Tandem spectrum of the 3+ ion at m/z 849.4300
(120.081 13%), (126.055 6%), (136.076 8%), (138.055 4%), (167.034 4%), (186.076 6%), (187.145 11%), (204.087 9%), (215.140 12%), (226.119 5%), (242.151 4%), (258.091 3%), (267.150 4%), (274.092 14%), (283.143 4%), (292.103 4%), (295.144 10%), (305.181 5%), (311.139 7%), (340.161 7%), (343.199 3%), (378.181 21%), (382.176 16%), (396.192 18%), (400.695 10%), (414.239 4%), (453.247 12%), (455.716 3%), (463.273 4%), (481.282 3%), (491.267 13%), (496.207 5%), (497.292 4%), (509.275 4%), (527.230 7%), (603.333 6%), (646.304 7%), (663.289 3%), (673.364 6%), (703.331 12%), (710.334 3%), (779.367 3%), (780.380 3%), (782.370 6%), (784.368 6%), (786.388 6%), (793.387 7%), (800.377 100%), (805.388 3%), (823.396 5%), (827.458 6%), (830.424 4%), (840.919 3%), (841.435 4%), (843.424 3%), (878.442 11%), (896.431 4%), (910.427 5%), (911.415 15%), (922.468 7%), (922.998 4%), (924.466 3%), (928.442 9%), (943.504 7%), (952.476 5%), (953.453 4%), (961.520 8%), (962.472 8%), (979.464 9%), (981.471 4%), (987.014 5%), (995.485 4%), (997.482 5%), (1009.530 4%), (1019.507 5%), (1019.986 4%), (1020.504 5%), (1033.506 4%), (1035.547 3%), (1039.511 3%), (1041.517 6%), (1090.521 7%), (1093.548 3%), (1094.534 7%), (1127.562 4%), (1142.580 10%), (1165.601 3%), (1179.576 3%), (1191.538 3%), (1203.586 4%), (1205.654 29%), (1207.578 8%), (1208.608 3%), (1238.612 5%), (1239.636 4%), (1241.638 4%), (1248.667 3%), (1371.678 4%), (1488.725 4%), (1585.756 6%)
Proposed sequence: FFTIPQNLPC[Carbamidomethyl]SVTLQPGPEDTGK (prob. 90%)
Mods: carbamidomethylation on C10
Formula: C114H176N28O36S
Calculated mass: 2545.2523 Da
Error: +6.2 ppm
Share of listed intensity explained: 56%
Bond coverage: 13 of 22
Protein match: Beta-arrestin-2 (Arrb2, P29067)
Neutral mass: 2545.268 Da
Residues whose order the peaks leave open: P5-L8, C10-S11, P18-D20, T21-K23
Annotated peaks:
305.181,y3+
646.304,y6+
703.331,y7+
800.377,y8+
400.695,y8++
928.442,y9+
1041.517,y10+
1142.580,y11+
1241.638,y12+
1488.725,y14+
1585.756,y15+
793.387,y15++
1019.507,y19++
295.144,b2+
396.192,b3+
509.275,b4+
961.520,b8+
782.370,y8-H2O+
910.427,y9-H2O+
911.415,y9-NH3+
455.716,y9-H2O++
784.368,y15-H2O++
840.919,y16-H2O++
962.472,y18-NH3++
378.181,b3-H2O+
491.267,b4-H2O+
830.424,b7-H2O+
943.504,b8-H2O+
267.150,a2+
481.282,a4+
843.424,prec-H2O+++
187.145,internal-TI-CO
215.140,internal-TI
226.119,internal-PQ
242.151,internal-LQ
258.091,internal-PC[Carbamidomethyl]
283.143,internal-QPG
340.161,internal-PQN
343.199,internal-TLQ
453.247,internal-IPQN
496.207,internal-PGPED
710.334,internal-PQNLPC[Carbamidomethyl]
120.081,immonium F

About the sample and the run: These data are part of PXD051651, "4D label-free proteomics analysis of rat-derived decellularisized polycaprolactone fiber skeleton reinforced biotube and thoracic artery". This one is from Rattus norvegicus. The sample: material: decellularized polycaprolactone fiber reinforced biotube. Cleavage enzyme: trypsin. The peptide ions were fragmented by HCD; the mass spectrometer was Orbitrap Fusion.